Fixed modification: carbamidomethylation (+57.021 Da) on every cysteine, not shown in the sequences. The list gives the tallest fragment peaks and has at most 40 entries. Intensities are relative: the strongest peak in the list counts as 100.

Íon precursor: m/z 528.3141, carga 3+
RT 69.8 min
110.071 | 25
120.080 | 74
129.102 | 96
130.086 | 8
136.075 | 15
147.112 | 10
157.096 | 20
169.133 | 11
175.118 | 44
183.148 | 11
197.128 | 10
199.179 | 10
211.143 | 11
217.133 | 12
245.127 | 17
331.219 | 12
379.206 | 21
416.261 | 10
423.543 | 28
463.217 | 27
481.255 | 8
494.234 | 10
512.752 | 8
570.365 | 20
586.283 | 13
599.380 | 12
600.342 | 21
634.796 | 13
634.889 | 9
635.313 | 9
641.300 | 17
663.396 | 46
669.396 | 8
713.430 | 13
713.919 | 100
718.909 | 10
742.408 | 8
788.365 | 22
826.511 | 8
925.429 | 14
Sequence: GVTGENLLILLERR [0.90]
Formula: C69H123N21O21; Error: +0.1 ppm; Explained intensity: 42%; Backbone bonds with an ion: 6 of 13; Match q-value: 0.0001; Neutral mass: 1581.920 Da
Labelled peaks: y(1) at 175.118, y(2) at 331.219, y(9)^2+ at 570.365, y(10)^2+ at 634.889, y(11)^2+ at 663.396, y(12)^2+ at 713.919, b(2) at 157.096, y(5)-NH3 at 669.396, a(2) at 129.102

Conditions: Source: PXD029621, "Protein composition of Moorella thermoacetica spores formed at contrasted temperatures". The sample material stems from Moorella thermoacetica ATCC 39073. Conditions of this sample: strain: ATCC 39073; material: spores; treatment: sporulation at 55 °C; medium: meat liver agar; extract: total spore protein extract. The protein sample was treated with trypsin for digestion. Acquisition details: instrument Exactive Plus, fragmentation HCD.